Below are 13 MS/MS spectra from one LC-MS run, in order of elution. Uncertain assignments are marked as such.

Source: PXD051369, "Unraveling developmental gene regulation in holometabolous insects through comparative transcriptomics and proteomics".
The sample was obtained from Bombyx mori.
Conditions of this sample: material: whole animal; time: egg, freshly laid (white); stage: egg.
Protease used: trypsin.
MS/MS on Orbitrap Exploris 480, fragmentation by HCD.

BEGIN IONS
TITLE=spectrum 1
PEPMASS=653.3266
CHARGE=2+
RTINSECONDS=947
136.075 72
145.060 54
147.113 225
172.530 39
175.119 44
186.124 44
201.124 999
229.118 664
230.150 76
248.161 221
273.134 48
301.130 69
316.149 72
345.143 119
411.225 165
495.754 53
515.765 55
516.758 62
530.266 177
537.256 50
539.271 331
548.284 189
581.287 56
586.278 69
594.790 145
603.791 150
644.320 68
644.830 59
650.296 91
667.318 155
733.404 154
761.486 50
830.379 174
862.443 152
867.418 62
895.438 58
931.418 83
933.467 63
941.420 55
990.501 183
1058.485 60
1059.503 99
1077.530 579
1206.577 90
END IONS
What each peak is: 136.075 (Y immonium); 145.060 (SG internal); 147.113 (y1); 201.124 (a2); 229.118 (b2); 230.150 (y2-H2O); 248.161 (y2); 273.134 (HY-CO internal); 301.130 (HY internal); 316.149 (b3); 345.143 (ESGA internal); 411.225 (y3); 495.754 (y8 2+); 539.271 (y9 2+); 548.284 (y4); 594.790 (y10-H2O 2+); 603.791 (y10 2+); 644.320 (precursor-H2O 2+); 733.404 (y5); 862.443 (y6); 990.501 (y8); 1058.485 (b9); 1077.530 (y9); 1206.577 (y10)
Ranked matches:
#1 VESGAEK[Carbamidomethyl]HYTK, probability 0.75
Neutral mass: 1304.639 Da

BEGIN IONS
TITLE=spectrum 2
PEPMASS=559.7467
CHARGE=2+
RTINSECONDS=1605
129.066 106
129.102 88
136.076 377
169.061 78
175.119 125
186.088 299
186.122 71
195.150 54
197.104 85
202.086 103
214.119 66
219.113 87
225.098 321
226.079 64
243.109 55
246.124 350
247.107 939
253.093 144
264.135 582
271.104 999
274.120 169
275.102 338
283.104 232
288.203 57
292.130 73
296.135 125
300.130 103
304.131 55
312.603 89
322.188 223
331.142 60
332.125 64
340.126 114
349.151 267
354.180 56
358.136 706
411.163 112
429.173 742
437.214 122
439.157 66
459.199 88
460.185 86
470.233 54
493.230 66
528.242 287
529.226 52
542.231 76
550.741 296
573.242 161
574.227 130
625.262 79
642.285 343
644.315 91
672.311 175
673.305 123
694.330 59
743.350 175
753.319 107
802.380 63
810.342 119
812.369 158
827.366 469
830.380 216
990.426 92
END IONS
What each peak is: 136.076 (Y immonium); 186.088 (GQ internal); 197.104 (SH-CO internal); 214.119 (NV internal); 225.098 (SH internal); 243.109 (QN internal); 253.093 (y2-H2O); 264.135 (a2); 271.104 (y2); 274.120 (b2-H2O); 275.102 (b2-NH3); 292.130 (b2); 296.135 (ASH internal); 300.130 (GQN internal); 331.142 (b3-H2O); 332.125 (b3-NH3); 340.126 (y3-H2O); 349.151 (b3); 358.136 (y3); 411.163 (y4-H2O); 429.173 (y4); 459.199 (b4-H2O); 460.185 (b4-NH3); 493.230 (b9 2+); 528.242 (y5); 550.741 (precursor-H2O 2+); 573.242 (b5-H2O); 574.227 (b5-NH3); 625.262 (y6-NH3); 642.285 (y6); 672.311 (b6-H2O); 743.350 (b7-H2O); 753.319 (y7-NH3); 810.342 (y8-NH3); 827.366 (y8); 830.380 (b8-H2O); 990.426 (y9)
Ranked matches:
#1 QYGQNVASHD, probability 0.99
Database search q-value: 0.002; Protein's organism: Bombyx mori; Neutral mass: 1117.479 Da; Specificity: one end was not made by the enzyme; Residues whose order the peaks leave open: none

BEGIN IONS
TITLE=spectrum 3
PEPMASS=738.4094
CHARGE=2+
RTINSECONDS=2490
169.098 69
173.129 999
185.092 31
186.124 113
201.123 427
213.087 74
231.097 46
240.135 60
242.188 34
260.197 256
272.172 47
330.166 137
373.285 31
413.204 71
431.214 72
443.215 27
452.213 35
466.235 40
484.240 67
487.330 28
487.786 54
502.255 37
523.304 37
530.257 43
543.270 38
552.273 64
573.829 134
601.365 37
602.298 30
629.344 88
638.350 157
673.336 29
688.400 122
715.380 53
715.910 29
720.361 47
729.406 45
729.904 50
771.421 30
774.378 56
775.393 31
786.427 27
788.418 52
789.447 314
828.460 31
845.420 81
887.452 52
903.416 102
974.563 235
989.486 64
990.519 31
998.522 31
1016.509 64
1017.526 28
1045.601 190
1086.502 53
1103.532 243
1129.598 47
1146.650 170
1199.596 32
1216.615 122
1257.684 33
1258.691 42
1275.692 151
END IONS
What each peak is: 173.129 (a2); 201.123 (b2); 213.087 (ET-H2O internal); 231.097 (ET internal); 242.188 (y2-H2O); 260.197 (y2); 330.166 (b3); 373.285 (y3); 413.204 (b4-H2O); 431.214 (b4); 484.240 (b5-H2O); 487.330 (y4); 487.786 (y8 2+); 502.255 (b5); 523.304 (y9 2+); 543.270 (b10-H2O 2+); 552.273 (b10 2+); 573.829 (y10 2+); 601.365 (y5); 629.344 (y11-H2O 2+); 638.350 (y11 2+); 688.400 (y6); 729.406 (precursor-H2O 2+); 729.904 (precursor-H2O 2+ 13C); 788.418 (b7); 789.447 (y7); 974.563 (y8); 989.486 (b9); 1045.601 (y9); 1086.502 (b10-NH3); 1103.532 (b10); 1146.650 (y10); 1199.596 (b11-NH3); 1216.615 (b11); 1257.684 (y11-H2O); 1258.691 (y11-H2O 13C); 1275.692 (y11)
Ranked matches:
#1 SIETAK[Carbamidomethyl]TSNNIIK, probability 0.90
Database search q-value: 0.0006; Neutral mass: 1474.804 Da; Residues whose order the peaks leave open: S1-I2, I12-K13

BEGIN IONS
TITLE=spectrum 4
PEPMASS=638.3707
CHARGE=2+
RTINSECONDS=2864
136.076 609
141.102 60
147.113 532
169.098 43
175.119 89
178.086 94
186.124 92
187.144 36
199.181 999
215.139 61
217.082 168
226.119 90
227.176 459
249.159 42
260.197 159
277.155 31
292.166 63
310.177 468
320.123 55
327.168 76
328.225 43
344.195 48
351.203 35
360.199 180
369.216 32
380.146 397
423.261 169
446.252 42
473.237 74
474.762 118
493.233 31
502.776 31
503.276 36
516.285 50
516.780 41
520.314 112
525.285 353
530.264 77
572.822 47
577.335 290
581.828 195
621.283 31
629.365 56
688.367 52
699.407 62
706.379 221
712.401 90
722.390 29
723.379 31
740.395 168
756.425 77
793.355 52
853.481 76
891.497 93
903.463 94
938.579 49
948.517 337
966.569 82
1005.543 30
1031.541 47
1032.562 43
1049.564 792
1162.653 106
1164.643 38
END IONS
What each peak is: 136.076 (Y immonium); 147.113 (y1); 187.144 (LT-CO internal); 199.181 (a2); 215.139 (LT internal); 227.176 (b2); 249.159 (IY-CO internal); 277.155 (IY internal); 292.166 (y2-H2O); 310.177 (y2); 328.225 (b3); 344.195 (TGK[Carbamidomethyl] internal); 423.261 (y3); 446.252 (y7 2+); 473.237 (TGK[Carbamidomethyl]E internal); 474.762 (y8 2+); 516.285 (y9-H2O 2+); 520.314 (y4); 525.285 (y9 2+); 572.822 (y10-H2O 2+); 577.335 (y5); 581.828 (y10 2+); 629.365 (precursor-H2O 2+); 688.367 (y6-H2O); 699.407 (b6); 706.379 (y6); 756.425 (b7); 853.481 (b8); 891.497 (y7); 948.517 (y8); 966.569 (b9); 1049.564 (y9); 1162.653 (y10)
Ranked matches:
#1 ILTGK[Carbamidomethyl]EGPIYK, probability 0.90
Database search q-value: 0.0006; Neutral mass: 1274.727 Da; Residues whose order the peaks leave open: none

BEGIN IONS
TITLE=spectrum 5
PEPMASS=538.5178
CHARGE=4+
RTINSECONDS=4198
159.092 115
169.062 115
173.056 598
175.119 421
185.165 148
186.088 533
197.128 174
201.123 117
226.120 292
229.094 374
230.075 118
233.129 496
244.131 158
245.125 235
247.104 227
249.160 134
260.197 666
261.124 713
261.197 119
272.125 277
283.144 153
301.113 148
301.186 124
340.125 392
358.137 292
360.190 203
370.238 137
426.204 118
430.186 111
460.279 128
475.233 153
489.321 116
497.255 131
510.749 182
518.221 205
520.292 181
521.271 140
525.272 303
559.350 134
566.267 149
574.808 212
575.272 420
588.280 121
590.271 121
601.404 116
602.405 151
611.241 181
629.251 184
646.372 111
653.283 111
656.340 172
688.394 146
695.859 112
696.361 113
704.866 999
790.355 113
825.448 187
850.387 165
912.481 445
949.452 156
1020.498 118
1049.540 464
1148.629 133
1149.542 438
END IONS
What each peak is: 173.056 (b2); 244.131 (a3); 260.197 (y2); 272.125 (b3); 301.113 (DGQ internal); 358.137 (GDGQ internal); 360.190 (PYV internal); 460.279 (y4); 497.255 (PYVH internal); 525.272 (y9 2+); 559.350 (y5); 574.808 (y10 2+); 611.241 (b7-H2O); 629.251 (b7); 656.340 (y11 2+); 688.394 (y6); 695.859 (y12-H2O 2+); 696.361 (y12-H2O 2+ 13C); 704.866 (y12 2+); 825.448 (y7); 912.481 (y8); 1049.540 (y9)
Ranked matches:
#1 DGVGDGQIPYVHSHEVAEIK picked at isotope +1, probability 0.99
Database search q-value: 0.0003; Protein's organism: Bombyx mori; Neutral mass: 2150.042 Da (M+1 peak); Residues whose order the peaks leave open: D1-G2, G4-Q7, A17-E18, I19-K20

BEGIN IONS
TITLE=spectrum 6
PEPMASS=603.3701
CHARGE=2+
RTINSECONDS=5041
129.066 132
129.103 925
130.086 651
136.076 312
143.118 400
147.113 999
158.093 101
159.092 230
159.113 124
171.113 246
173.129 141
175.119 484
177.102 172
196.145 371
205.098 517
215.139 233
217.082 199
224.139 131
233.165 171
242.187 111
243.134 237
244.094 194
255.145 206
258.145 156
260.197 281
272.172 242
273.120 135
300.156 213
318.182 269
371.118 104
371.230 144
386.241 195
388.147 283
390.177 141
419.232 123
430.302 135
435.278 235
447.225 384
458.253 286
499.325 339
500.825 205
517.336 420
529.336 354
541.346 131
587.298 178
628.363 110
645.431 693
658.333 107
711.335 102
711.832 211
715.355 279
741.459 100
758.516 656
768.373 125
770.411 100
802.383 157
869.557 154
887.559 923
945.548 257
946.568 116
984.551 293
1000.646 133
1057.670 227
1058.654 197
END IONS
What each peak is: 129.103 (y1-H2O); 130.086 (y1-NH3); 143.118 (GI-CO internal); 147.113 (y1); 171.113 (GI internal); 177.102 (a2); 205.098 (b2); 215.139 (IE-CO internal); 242.187 (y2-H2O); 243.134 (IE internal); 258.145 (SGL internal); 260.197 (y2); 300.156 (GIE internal); 318.182 (b3); 371.230 (EIK internal); 386.241 (IKSG internal); 419.232 (a4); 430.302 (y4); 435.278 (y8-H2O 2+); 447.225 (b4); 499.325 (y5-H2O); 500.825 (y9 2+); 517.336 (y5); 529.336 (y10 2+); 645.431 (y6); 758.516 (y7); 887.559 (y8); 945.548 (b9); 1000.646 (y9); 1057.670 (y10)
Ranked matches:
#1 FGIEIKSGLIK picked at isotope +1, probability 0.99
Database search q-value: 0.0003; Neutral mass: 1204.726 Da (M+1 peak); Residues whose order the peaks leave open: G8-L9

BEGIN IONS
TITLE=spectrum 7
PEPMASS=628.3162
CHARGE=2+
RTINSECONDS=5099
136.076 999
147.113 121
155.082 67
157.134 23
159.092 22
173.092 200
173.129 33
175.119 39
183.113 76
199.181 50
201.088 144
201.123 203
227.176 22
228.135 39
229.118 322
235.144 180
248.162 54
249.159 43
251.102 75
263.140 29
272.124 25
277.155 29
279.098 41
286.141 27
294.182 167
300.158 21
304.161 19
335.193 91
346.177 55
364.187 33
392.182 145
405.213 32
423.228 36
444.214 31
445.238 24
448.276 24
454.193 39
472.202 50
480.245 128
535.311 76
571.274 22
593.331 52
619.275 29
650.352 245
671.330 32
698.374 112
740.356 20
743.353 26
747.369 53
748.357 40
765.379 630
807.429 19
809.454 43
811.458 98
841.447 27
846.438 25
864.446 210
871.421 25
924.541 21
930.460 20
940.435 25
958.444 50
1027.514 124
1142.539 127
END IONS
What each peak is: 136.076 (Y immonium); 147.113 (y1); 201.123 (a2); 228.135 (GLG internal); 229.118 (b2); 235.144 (YV-CO internal); 251.102 (DY-CO internal); 263.140 (YV internal); 272.124 (VN[Deamidated]G internal); 277.155 (y2-NH3); 279.098 (DY internal); 286.141 (N[Deamidated]GL internal); 294.182 (y2); 300.158 (LGE internal); 364.187 (a3); 392.182 (b3); 405.213 (y3-H2O); 423.228 (y3); 480.245 (y4); 593.331 (y5); 650.352 (y6); 747.369 (y7-H2O); 748.357 (y7-NH3); 765.379 (y7); 846.438 (y8-H2O); 864.446 (y8); 1027.514 (y9); 1142.539 (y10)
Ranked matches:
#1 IDYVN[Deamidated]GLGEFK, probability 0.99
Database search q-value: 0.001; Neutral mass: 1254.618 Da; Residues whose order the peaks leave open: none

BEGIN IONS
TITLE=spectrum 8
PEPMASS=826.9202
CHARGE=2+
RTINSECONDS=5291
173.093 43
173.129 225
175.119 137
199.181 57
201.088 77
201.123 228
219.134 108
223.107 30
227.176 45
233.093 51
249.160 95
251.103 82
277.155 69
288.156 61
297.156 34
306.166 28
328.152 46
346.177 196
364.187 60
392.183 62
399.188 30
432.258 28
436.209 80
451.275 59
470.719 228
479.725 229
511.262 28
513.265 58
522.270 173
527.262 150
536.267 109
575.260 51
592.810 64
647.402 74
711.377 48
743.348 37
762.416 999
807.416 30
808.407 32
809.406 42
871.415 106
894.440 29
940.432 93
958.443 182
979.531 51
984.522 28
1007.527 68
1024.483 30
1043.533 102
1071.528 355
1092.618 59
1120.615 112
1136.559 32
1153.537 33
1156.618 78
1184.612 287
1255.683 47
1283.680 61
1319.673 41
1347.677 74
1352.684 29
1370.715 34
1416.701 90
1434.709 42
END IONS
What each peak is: 173.093 (a2); 199.181 (IL-CO internal); 201.088 (b2); 201.123 (y2-H2O); 219.134 (y2); 223.107 (YS-CO internal); 227.176 (IL internal); 233.093 (YS-H2O internal); 249.160 (LY-CO internal); 251.103 (YS internal); 277.155 (LY internal); 288.156 (y3-H2O); 297.156 (PAQ internal); 306.166 (y3); 346.177 (LYS-H2O internal); 364.187 (LYS internal); 436.209 (b8 2+); 470.719 (b9-H2O 2+); 479.725 (b9 2+); 511.262 (b5-CH4SO); 527.262 (b10-H2O 2+); 536.267 (b10 2+); 575.260 (b5); 592.810 (b11 2+); 743.348 (b7); 807.416 (b8-CH4SO); 871.415 (b8); 894.440 (b9-CH4SO); 940.432 (b9-H2O); 958.443 (b9); 1007.527 (b10-CH4SO); 1043.533 (a10); 1071.528 (b10); 1120.615 (b11-CH4SO); 1156.618 (a11); 1184.612 (b11); 1283.680 (b12-CH4SO); 1319.673 (a12); 1347.677 (b12); 1370.715 (b13-CH4SO); 1416.701 (b13-H2O); 1434.709 (b13)
Ranked matches:
#1 AEAM[Oxidation]RPAQSILYSLS, probability 0.99
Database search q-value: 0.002; Protein's organism: Bombyx mori; Neutral mass: 1651.826 Da; Specificity: one end was not made by the enzyme; Residues whose order the peaks leave open: A1-E2, A3-R5, P6-A7, L14-S15

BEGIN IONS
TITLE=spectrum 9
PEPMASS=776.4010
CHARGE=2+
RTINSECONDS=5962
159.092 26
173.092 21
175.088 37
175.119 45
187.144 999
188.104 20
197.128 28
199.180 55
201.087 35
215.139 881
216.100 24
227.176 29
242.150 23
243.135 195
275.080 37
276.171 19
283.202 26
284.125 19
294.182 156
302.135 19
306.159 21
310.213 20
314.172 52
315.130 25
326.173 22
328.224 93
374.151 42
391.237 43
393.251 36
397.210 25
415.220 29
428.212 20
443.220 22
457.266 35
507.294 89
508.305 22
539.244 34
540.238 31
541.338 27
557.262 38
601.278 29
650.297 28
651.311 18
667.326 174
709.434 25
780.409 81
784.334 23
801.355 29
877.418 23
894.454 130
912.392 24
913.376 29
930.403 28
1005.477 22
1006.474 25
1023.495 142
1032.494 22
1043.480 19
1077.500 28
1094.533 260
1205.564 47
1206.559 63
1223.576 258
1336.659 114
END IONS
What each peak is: 173.092 (EA-CO internal); 187.144 (a2); 197.128 (b2-H2O); 199.180 (LI-CO internal); 201.087 (EA internal); 215.139 (b2); 227.176 (LI internal); 243.135 (IE internal); 275.080 (C[Carbamidomethyl]N internal); 276.171 (y2-H2O); 294.182 (y2); 310.213 (b3-H2O); 314.172 (IEA internal); 315.130 (AEN internal); 328.224 (b3); 374.151 (C[Carbamidomethyl]NV internal); 393.251 (y3); 428.212 (AENL internal); 457.266 (b4); 507.294 (y4); 650.297 (y5-NH3); 667.326 (y5); 780.409 (y6); 877.418 (y7-NH3); 894.454 (y7); 1005.477 (y8-H2O); 1006.474 (y8-NH3); 1023.495 (y8); 1077.500 (y9-NH3); 1094.533 (y9); 1205.564 (y10-H2O); 1206.559 (y10-NH3); 1223.576 (y10); 1336.659 (y11)
Ranked matches:
#1 TLIEAENLC[Carbamidomethyl]NVFK picked at isotope +1, probability 0.99
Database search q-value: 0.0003; Protein's organism: Bombyx mori; Neutral mass: 1550.787 Da (M+1 peak); Residues whose order the peaks leave open: T1-L2, F12-K13

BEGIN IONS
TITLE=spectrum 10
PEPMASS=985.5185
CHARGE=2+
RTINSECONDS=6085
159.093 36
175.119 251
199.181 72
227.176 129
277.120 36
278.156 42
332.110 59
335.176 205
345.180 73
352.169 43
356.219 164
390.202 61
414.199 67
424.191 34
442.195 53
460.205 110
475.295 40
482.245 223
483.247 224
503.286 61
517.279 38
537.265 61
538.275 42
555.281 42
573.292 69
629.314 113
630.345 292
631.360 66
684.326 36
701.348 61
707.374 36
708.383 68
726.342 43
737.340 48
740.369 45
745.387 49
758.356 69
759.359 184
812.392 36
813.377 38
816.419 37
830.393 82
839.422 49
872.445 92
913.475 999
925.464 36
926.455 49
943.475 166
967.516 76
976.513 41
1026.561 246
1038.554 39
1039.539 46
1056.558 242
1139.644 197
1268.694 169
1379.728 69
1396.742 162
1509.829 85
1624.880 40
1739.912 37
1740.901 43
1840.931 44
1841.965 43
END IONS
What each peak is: 175.119 (y1); 199.181 (LI-CO internal); 227.176 (LI internal); 332.110 (TDD internal); 345.180 (b3); 356.219 (ELI internal); 414.199 (ADLN internal); 442.195 (b4-H2O); 460.205 (b4); 517.279 (y4); 555.281 (b5-H2O); 573.292 (b5); 684.326 (b6-NH3); 701.348 (b6); 745.387 (y6); 816.419 (y7); 830.393 (b7); 913.475 (y8); 925.464 (b8-H2O); 926.455 (b8-NH3); 943.475 (b8); 976.513 (precursor-NH3 2+); 1026.561 (y9); 1038.554 (b9-H2O); 1039.539 (b9-NH3); 1056.558 (b9); 1139.644 (y10); 1268.694 (y11); 1379.728 (y12-NH3); 1396.742 (y12); 1509.829 (y13); 1840.931 (y16)
Ranked matches:
#1 KTDDLQELIPADLNIDR picked at isotope +1, probability 0.99
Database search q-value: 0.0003; Neutral mass: 1969.022 Da (M+1 peak); Residues whose order the peaks leave open: T2-D3, D12-L13, N14-D16

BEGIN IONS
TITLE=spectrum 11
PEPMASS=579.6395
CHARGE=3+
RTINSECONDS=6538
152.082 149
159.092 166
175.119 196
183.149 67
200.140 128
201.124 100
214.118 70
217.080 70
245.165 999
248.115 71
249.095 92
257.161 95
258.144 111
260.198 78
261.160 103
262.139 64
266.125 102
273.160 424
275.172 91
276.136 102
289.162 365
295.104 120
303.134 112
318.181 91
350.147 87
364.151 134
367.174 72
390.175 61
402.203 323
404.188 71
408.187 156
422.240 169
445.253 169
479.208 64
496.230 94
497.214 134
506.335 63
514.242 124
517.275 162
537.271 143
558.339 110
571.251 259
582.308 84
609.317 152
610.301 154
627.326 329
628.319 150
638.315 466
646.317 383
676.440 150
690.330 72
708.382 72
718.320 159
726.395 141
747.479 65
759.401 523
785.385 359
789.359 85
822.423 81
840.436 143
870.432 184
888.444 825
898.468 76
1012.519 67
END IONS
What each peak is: 152.082 (a1); 260.198 (y2); 295.104 (b2); 390.175 (b3-H2O); 408.187 (b3); 506.335 (y4); 571.251 (b4); 676.440 (y6); 690.330 (a5); 718.320 (b5); 747.479 (y7); 789.359 (b6)
Ranked matches:
#1 [Acetyl]-HDIYFANSAGIFVLK, probability 0.40
Neutral mass: 1735.897 Da

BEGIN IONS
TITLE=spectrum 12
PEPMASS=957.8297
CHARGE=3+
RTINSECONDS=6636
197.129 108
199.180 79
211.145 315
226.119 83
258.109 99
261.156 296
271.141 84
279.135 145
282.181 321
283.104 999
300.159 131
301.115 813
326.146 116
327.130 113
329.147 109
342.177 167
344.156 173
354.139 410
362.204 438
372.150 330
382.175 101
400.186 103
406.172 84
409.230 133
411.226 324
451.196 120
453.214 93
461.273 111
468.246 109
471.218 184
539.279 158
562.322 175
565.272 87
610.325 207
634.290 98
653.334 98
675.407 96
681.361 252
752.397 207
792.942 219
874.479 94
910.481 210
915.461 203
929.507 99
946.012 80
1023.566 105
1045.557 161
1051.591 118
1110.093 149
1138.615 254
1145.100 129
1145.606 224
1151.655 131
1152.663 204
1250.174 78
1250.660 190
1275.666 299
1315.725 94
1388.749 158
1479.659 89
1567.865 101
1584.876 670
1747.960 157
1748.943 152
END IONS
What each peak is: 197.129 (PV internal); 211.145 (PL internal); 258.109 (AEG internal); 261.156 (y2); 271.141 (GAAA internal); 282.181 (APL internal); 283.104 (b3-H2O); 301.115 (b3); 329.147 (AEGA internal); 344.156 (a4); 354.139 (b4-H2O); 362.204 (y3); 372.150 (b4); 411.226 (PLAE internal); 451.196 (b5-H2O); 461.273 (y4); 468.246 (PLAEG internal); 562.322 (y5); 653.334 (b7); 675.407 (y6); 792.942 (y14 2+); 874.479 (y15 2+); 1051.591 (y9); 1138.615 (y10); 1145.100 (y22 2+); 1145.606 (y22 2+ 13C); 1250.174 (y24 2+); 1275.666 (y11); 1388.749 (y12); 1567.865 (y14-NH3); 1584.876 (y14); 1747.960 (y15)
Ranked matches:
#1 EGNAPLAEGAAAAYPVLHSFTQLTVTNK picked at isotope +1, probability 0.99
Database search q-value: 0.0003; Protein's organism: Bombyx mori; Neutral mass: 2870.467 Da (M+1 peak); Residues whose order the peaks leave open: E1-N3, P5-L6, E8-A13, P15-V16, F20-Q22, N27-K28

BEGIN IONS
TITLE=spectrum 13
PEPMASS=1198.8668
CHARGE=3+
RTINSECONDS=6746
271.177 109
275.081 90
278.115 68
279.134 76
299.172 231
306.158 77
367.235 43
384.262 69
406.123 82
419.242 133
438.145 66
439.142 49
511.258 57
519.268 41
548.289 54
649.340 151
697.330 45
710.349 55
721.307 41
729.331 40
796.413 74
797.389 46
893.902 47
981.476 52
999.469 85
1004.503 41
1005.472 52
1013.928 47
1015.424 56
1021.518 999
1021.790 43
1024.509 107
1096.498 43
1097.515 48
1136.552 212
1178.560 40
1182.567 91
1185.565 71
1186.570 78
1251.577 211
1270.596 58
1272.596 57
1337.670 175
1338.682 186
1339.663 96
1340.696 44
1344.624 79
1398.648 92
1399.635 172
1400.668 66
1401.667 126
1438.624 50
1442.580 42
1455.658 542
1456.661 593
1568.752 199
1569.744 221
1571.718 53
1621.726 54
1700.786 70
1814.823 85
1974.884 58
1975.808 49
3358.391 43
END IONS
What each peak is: 271.177 (a4); 275.081 (C[Carbamidomethyl]N internal); 278.115 (NY internal); 299.172 (b4); 306.158 (y2); 406.123 (C[Carbamidomethyl]NM internal); 419.242 (y3); 438.145 (NYC[Carbamidomethyl] internal); 511.258 (y8 2+); 548.289 (y4); 649.340 (y5); 729.331 (b14 2+); 796.413 (y6); 981.476 (b10-H2O); 999.469 (b10); 1004.503 (y8-NH3); 1021.518 (y8); 1136.552 (y9); 1185.565 (b11); 1186.570 (b11 13C); 1251.577 (y10); 1272.596 (b12); 1398.648 (y11); 1438.624 (y12-NH3); 1455.658 (y12); 1456.661 (y12 13C); 1568.752 (y13); 1569.744 (y13 13C)
Ranked matches:
#1 GIGAIDDNKDWSANYC[Carbamidomethyl]NMLGFDDPQFTELMR picked at isotope +1, probability 0.45
#2 GIGAIDDNKDWSAN[Deamidated]YC[Carbamidomethyl]NMLGFDDPQFTELMR, probability 0.25
#3 GIGAIDDNKDWSANYC[Carbamidomethyl]N[Deamidated]MLGFDDPQFTELMR, probability 0.25
The extra dalton could be deamidation or an isotope peak.
Protein's organism: Bombyx mori; Neutral mass: 3593.579 Da (M+1 peak)